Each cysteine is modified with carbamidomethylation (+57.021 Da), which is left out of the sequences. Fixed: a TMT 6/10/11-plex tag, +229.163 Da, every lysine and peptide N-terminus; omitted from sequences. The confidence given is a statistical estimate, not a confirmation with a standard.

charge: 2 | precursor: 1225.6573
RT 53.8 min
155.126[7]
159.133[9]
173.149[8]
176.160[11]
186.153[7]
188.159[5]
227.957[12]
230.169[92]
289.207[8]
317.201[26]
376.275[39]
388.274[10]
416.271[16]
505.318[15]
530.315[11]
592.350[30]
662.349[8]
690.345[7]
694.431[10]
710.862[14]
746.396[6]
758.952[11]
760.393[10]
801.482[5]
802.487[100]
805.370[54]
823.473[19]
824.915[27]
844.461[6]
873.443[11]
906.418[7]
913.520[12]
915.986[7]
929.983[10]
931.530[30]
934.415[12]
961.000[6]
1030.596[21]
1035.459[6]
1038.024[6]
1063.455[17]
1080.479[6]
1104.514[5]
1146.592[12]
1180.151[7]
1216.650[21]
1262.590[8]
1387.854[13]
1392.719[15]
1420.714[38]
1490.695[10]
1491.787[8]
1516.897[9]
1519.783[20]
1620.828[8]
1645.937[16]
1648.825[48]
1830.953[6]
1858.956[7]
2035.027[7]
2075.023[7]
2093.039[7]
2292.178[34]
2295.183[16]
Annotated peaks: 376.275 (y1 +K), 505.318 (y2 +E), 592.350 (y3 +S), 802.487 (y5 +PL), 931.530 (y6 +E), 1030.596 (y7 +V), 1387.854 (y8 +K), 694.431 (y8++), 1516.897 (y9 +E), 758.952 (y9++), 1645.937 (y10 +E), 823.473 (y10++), 961.000 (y12++ +CD), 2035.027 (y13 +N), 317.201 (b1 +S), 416.271 (b2 +V), 530.315 (b3 +N), 690.345 (b4 +C), 805.370 (b5 +D), 934.415 (b6 +E), 1063.455 (b7 +E), 1420.714 (b8 +K), 710.862 (b8++), 1519.783 (b9 +V), 760.393 (b9++), 1648.825 (b10 +E), 824.915 (b10++), 873.443 (b11++ +P), 1858.956 (b12 +L), 929.983 (b12++), 2075.023 (b14 +SE), 1038.024 (b14++), 913.520 (y6-H2O), 289.207 (a1), 388.274 (a2), 662.349 (a4), 906.418 (a6), 1035.459 (a7), 1392.719 (a8), 1491.787 (a9), 1620.828 (a10), 1830.953 (a12), 1216.650 (parent-H2O++), 230.169 (whole tag)
Peptide: SVNCDEEKVEPLSEK
Match probability: 99%
Modifications: only the fixed ones; Molecular formula: C96[13C]12H179N22[15N]3O36S; Monoisotopic mass: 2449.2979 Da; Matched intensity: 82%; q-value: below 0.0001; Order not shown by the fragments: none

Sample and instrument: organism=Drosophila melanogaster. The sample: material: embryos; time: 18-24 h after egg laying; extract: anti-HA immunoprecipitation; mixed conditions: BRWD3-HA IP and Oregon-R control IP, 3 replicates each. Proteins were cut into peptides with trypsin. For these measurements the instrument was Orbitrap Fusion and fragmentation was done by HCD.